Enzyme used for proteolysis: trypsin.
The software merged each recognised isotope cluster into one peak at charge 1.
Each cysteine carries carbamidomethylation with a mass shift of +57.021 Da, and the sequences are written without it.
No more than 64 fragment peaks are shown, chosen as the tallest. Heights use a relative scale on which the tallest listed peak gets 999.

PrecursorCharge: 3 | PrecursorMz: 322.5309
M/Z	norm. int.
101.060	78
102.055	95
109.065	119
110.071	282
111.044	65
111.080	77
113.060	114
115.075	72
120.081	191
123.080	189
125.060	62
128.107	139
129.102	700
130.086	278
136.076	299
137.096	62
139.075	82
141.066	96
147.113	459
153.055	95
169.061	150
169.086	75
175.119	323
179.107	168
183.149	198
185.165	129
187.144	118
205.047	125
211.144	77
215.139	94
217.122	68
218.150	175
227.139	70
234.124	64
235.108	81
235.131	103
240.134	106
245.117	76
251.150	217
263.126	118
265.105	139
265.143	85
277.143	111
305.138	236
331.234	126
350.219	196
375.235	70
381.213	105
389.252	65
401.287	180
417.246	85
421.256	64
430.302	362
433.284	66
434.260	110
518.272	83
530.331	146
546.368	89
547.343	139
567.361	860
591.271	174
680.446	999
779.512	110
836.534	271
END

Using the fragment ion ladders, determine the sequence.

The neutral mass is 964.571 Da for the 3+ precursor at m/z 322.5309.

Series: y; read from: C-terminus; start: water plus a proton (19.018):
y1 147.113: +128.095 = K
y2 218.150: +71.037 = A
y3 331.234: +113.084 = L/I
y4 430.302: +99.068 = V
y5 567.361: +137.059 = H
y6 680.446: +113.085 = L/I
y7 779.512: +99.066 = V
y8 836.534: +57.022 = G
Beyond the last y ion, up to the whole peptide (MH+): 129.04 = E

Matched peptide: EGVLHVLAK. Calculated mass: 964.571 Da. The ladders do not distinguish L from I.

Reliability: very high, 99%
What each peak is: 147.113 y1, 218.150 y2, 331.234 y3, 430.302 y4, 567.361 y5, 680.446 y6, 779.512 y7, 836.534 y8, 129.102 y1-H2O, 130.086 y1-NH3, 169.061 b2-H2O, 381.213 b4-H2O, 518.272 b5-H2O, 102.055 a1, 350.219 internal VLH, 421.256 internal HVLA, 110.071 imm H